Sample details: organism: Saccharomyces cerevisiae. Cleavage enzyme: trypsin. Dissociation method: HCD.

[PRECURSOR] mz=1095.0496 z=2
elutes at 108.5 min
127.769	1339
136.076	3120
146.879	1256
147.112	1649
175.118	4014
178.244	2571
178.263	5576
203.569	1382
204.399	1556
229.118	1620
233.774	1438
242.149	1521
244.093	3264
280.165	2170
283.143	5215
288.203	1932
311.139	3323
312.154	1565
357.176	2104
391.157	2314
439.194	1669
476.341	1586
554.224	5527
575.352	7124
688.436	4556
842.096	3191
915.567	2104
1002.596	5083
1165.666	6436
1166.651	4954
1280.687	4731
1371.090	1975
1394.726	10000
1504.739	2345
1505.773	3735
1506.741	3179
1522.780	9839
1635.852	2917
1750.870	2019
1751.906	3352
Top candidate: YFQDIQNDYSNIISTVLR
Estimated probability: 99%
Modifications: none | Chemical formula: C98H149N25O32 | Cleavages seen: 13 of 17 | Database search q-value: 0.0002 | Order not shown by the fragments: Y1-F2, N11-I12, S14-V16
Interpreted peaks: 136.076 [Imm-Y] | 175.118 [y1] | 229.118 [internal DI] | 242.149 [internal IQ] | 244.093 [internal QD] | 283.143 [a2] | 288.203 [y2] | 311.139 [b2] | 357.176 [internal QDI] | 439.194 [b3] | 554.224 [b4] | 575.352 [y5] | 688.436 [y6] | 915.567 [y8] | 1002.596 [y9] | 1165.666 [y10] | 1280.687 [y11] | 1394.726 [y12] | 1505.773 [y13-NH3] | 1522.780 [y13] | 1635.852 [y14]